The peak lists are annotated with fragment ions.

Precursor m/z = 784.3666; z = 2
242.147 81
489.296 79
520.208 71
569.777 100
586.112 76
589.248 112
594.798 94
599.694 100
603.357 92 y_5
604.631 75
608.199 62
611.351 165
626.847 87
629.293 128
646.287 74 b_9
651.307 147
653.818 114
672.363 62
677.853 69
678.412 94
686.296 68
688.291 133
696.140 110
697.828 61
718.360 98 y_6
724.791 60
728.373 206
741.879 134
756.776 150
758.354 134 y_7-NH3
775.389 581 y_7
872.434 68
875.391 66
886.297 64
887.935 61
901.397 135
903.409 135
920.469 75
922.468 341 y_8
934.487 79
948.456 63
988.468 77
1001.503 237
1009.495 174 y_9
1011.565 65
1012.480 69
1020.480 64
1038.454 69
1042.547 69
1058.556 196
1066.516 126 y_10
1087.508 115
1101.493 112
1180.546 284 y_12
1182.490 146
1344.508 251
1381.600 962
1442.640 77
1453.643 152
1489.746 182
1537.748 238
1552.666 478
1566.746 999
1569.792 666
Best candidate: SVGGSGGGSFGDN[+0.9840]LVTR (90%)
Mods: deamidation on N13; Calculated mass: 1566.7274 Da; Precursor mass error: -5.6 ppm; Intensity explained: 18%; Cleavages seen: 7 of 16; Protein: Prelamin-A/C (LMNA, P02545); Position in protein: 628-644; Taxon: Homo sapiens; Neutral mass: 1566.719 Da

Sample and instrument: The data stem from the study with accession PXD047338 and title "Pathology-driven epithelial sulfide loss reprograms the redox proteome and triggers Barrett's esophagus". This one is from Homo sapiens. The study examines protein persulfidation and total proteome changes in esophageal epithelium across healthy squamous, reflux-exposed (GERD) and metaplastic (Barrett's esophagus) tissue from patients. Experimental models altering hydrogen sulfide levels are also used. The sample: material: esophageal biopsy. Protease for the digest: trypsin. Spectra from timsTOF Pro 2.